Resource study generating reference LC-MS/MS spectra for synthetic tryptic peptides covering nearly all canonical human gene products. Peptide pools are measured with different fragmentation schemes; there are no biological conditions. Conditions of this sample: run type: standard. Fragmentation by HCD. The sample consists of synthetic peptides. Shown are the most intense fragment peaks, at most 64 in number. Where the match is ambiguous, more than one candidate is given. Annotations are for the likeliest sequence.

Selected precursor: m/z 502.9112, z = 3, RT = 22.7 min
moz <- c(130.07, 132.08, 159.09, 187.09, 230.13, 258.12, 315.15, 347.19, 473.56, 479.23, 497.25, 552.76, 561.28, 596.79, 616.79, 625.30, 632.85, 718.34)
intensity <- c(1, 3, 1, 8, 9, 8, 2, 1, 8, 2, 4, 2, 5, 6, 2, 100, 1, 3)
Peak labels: 159.09 (Imm-W) | 230.13 (a2) | 258.12 (b2) | 315.15 (b3) | 347.19 (y5++) | 479.23 (y12+++) | 497.25 (y8++) | 552.76 (y9-NH3++) | 561.28 (y9++) | 596.79 (y10++) | 616.79 (y11-NH3++) | 625.30 (y11++) | 718.34 (y12++)
Match: AWGAQGQDRSFQR
Conf.: 99%
Chemical formula: C64H95N23O20
Calculated monoisotopic mass: 1505.7124 Da
Backbone bonds with an ion: 6 of 12
Observed mass: 1505.712 Da